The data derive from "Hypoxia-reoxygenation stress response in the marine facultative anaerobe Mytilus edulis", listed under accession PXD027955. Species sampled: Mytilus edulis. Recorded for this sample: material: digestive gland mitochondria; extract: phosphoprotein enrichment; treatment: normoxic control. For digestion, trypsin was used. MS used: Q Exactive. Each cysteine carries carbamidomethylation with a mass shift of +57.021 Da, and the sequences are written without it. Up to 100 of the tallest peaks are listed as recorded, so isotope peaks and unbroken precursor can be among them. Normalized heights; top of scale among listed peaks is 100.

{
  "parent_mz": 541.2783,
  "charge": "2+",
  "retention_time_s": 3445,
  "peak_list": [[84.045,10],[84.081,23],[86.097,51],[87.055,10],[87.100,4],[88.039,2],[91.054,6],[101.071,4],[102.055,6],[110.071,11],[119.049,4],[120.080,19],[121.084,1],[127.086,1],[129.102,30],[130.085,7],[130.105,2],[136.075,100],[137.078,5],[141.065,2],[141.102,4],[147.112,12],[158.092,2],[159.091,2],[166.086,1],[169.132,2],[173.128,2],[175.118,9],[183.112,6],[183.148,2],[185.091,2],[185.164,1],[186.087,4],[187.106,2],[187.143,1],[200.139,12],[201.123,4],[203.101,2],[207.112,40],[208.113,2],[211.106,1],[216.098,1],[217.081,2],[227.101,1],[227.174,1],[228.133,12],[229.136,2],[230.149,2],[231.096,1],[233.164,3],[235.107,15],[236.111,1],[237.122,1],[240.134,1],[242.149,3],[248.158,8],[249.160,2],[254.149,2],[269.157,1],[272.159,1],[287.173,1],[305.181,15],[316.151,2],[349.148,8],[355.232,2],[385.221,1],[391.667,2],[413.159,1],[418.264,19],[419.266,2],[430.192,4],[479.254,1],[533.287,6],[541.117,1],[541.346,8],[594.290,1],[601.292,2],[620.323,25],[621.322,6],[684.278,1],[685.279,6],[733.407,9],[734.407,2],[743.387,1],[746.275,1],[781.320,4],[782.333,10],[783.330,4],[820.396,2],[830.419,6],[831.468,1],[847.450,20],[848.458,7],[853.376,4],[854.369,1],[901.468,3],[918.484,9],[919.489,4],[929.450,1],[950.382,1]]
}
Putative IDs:
  YANISDIGTK (99%)
PTMs: none
Elemental formula: C47H76N12O17
Calculated monoisotopic mass: 1080.5451 Da
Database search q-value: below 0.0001
Protein match: DNAH (MEDL_44678, A0A8S3TE41)
Position in protein: 60-69
Observed mass: 1080.542 Da
Peak identities: imm. Y 136.075 | imm. L/I 86.097 | a2 207.112 | y1-H2O 129.102 | y6 620.323 | imm. K-NH3 84.081 | y8 847.450 | y4 418.264 | y3 305.181 | b2 235.107 | internal-NI-CO 200.139 | internal-NI 228.133 | y1 147.112 | imm. N 87.055 | y7 733.407 | y9 918.484 | b3 349.148 | y2 248.158 | y1-NH3 130.085 | y8 iso1 848.458 | y6 iso1 621.322 | internal-IS-H2O 183.112 | y8-NH3 830.419 | y5 533.287 | imm. Y iso1 137.078 | internal-NISD 430.192 | internal-IS 201.123 | internal-AN 186.087 | imm. L/I iso1 87.100 | y9 iso1 919.489 | y9-NH3 901.468 | internal-AN-CO 158.092 | internal-IGT-H2O 254.149 | internal-ISD 316.151 | imm. D 88.039 | y1-H2O iso1 130.105 | internal-NI iso1 229.136 | y4 iso1 419.266 | y2 iso1 249.160 | y7 iso1 734.407 | internal-IS-CO 173.128 | y2-H2O 230.149 | a2 iso1 208.113 | b2 iso1 236.111 | internal-IGT 272.159 | y3-H2O 287.173